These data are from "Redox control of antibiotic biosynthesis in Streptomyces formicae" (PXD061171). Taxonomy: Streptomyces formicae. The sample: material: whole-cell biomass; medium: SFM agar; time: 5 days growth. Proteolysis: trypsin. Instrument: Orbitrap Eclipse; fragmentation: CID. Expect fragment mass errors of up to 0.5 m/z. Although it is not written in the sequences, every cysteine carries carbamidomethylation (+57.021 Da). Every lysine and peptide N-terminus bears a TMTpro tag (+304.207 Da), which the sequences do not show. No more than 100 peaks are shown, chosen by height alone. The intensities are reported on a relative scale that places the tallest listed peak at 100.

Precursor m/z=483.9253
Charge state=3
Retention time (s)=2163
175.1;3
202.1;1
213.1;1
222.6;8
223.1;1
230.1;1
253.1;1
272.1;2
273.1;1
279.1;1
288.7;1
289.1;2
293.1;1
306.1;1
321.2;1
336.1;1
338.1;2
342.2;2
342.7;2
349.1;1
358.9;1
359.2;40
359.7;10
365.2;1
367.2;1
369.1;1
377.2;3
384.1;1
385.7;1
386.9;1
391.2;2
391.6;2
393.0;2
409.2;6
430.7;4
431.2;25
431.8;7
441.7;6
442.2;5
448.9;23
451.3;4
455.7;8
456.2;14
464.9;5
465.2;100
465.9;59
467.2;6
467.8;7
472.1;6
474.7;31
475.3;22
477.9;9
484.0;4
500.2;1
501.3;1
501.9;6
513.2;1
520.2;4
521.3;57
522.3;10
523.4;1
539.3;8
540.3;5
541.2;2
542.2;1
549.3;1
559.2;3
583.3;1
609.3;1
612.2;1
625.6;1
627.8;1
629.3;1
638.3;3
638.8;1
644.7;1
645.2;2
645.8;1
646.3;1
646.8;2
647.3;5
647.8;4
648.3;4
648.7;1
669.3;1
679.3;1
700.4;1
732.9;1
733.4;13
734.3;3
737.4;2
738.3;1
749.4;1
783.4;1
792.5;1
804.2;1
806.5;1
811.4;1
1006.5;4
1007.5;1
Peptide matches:
- TDPDASDIRR - near certain
Calculated monoisotopic mass: 1448.7544 Da | Precursor mass error: -0.2 ppm | Matched intensity: 43% | From protein: Butyryl-CoA dehydrogenase (KY5_1549, A0A291Q503) | Location: 193-202 | Neutral mass: 1448.754 Da
Fragment matches: 175.1 is y_1, 222.6 is y_3²⁺, 559.2 is y_4, 359.2 is y_6²⁺, 465.2 is y_8²⁺, 521.3 is b_2, 733.4 is b_4, 1006.5 is b_7, 638.3 is b_9²⁺, 456.2 is y_8-H2O²⁺, 477.9 is p-H2O³⁺, 522.3 is b_2 iso1, 734.3 is b_4 iso1, 1007.5 is b_7 iso1